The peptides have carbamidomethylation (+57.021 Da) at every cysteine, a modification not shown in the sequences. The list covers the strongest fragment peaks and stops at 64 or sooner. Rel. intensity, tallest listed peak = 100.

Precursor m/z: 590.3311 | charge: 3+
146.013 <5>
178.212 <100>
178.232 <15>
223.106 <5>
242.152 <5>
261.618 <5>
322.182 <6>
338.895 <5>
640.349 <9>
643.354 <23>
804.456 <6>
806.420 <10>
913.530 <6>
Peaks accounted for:
  322.18 y4++
  640.35 b6
  643.35 y4
  806.42 y5
Top hit: CPVVLAPLLYPEK[GG]R
Match confidence: 60%
Alternative assignments: none
Neutral mass: 1767.971 Da

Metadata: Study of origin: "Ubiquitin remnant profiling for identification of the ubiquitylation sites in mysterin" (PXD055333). Organism: Homo sapiens. Experimental condition: strain: HEK293T; material: cells; genotype: mysterin RING finger and RZ finger mutant (H4014N/H4509A) overexpression; extract: K-ε-GG ubiquitin remnant peptide enrichment. Digestion was done with trypsin. MS instrument: Orbitrap Fusion Lumos | fragmentation: HCD.